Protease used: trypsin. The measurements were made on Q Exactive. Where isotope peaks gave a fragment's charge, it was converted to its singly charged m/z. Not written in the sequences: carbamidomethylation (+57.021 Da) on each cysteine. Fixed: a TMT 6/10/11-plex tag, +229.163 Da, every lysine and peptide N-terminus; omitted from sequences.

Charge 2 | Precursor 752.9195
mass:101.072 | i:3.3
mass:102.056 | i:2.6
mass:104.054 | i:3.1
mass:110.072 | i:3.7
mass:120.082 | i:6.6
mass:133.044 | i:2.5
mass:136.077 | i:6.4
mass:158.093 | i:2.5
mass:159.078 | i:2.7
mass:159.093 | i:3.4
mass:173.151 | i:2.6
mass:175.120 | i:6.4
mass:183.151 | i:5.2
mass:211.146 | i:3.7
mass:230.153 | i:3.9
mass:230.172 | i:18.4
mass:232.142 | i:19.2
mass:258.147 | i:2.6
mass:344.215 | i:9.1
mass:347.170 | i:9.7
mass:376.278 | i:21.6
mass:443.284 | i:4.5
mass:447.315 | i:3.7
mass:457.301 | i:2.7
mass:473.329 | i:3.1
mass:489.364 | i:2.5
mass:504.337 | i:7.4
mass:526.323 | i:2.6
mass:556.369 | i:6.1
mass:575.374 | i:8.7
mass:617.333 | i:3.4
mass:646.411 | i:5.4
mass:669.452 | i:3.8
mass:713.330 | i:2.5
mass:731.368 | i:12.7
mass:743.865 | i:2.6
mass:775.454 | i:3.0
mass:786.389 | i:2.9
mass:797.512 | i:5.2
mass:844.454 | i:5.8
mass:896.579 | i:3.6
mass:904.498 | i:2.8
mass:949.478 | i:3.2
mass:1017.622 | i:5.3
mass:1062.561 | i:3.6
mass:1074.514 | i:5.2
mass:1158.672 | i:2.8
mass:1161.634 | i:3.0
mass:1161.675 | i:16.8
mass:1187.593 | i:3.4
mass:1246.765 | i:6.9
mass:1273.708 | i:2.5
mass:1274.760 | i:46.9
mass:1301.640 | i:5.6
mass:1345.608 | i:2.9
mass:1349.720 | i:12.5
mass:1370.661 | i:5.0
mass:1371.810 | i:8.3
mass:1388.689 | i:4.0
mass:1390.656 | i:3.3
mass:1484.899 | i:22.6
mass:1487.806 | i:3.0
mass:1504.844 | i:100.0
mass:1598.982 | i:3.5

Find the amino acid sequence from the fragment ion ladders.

The neutral mass calculated from the precursor m/z 752.9195 and charge 2+ is 1503.824 Da.

y series | from C-terminus | start H2O + H+ (19.018):
y1 175.120: +156.102 = R
y2 232.142: +57.022 = G
y3 347.170: +115.028 = D
y(n) 949.478: +602.308 = a gap (residues unknown)
y(n) 1062.561: +113.083 = L/I
y(n) 1161.634: +99.073 = V
Difference between MH+ and the last y ion: 343.20 = N with the terminal +229.16

b fragments, read from the N-terminus, starting with one proton (1.007):
b1 344.215: +343.208 = N with the terminal +229.16
b2 443.284: +99.069 = V
b3 556.369: +113.085 = L/I
b4 669.452: +113.083 = L/I
b5 797.512: +128.060 = Q
b6 896.579: +99.067 = V
b8 1158.672: +262.093 = a gap (could be D + F, or M + M, in either order)
b9 1273.708: +115.036 = D
Final b -> MH+ less water: 213.11 = a gap (could be G + R, or N + V, in either order)

Together the steps give NVLLQV<262.093>DGR, with each open stretch written as its mass. Leu and Ile weigh the same, so both are written L.

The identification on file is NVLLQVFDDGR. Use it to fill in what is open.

Gap 262.093 -> FD (262.095)
Its calculated mass is 1503.825 Da, and the precursor gives 1503.824.

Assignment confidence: confident
What each peak is: y1 175.120, y2 232.142, y3 347.170, y8 949.478, y9 1062.561, y10 1161.634, b1 344.215, b2 443.284, b3 556.369, b4 669.452, b5 797.512, b6 896.579, b8 1158.672, b9 1273.708, y1-NH3 158.093, precursor 1504.844, Imm-Q 101.072, Imm-F 120.082, intact tag 230.172